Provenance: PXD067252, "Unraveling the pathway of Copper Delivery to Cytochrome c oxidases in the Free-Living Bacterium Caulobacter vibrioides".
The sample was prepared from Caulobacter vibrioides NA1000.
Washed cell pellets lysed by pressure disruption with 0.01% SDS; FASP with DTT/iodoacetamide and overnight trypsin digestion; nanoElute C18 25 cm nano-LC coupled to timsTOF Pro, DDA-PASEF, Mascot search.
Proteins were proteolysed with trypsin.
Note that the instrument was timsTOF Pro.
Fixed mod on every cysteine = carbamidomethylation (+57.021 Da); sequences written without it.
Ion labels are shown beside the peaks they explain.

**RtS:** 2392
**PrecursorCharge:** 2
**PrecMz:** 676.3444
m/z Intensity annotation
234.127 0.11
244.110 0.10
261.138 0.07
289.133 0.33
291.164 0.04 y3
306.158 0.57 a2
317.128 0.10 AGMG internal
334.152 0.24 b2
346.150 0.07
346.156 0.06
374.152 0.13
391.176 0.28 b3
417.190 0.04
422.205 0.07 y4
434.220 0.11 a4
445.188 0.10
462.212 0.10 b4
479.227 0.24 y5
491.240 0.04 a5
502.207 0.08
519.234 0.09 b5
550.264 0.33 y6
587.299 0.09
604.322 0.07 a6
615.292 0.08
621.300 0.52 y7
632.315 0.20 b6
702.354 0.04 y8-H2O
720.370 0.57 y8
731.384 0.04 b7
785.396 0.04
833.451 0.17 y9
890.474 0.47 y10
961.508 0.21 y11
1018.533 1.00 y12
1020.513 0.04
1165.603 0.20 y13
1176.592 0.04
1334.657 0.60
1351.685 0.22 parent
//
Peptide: WFGAGIVAAGMGSK
Match confidence: confident, 99%
Lower-ranked matches: none
Calculated monoisotopic mass: 1350.6754 Da
Explained intensity: 75%
Cleavages seen: 11 of 13
Order not fixed by the main ion series: G12-K14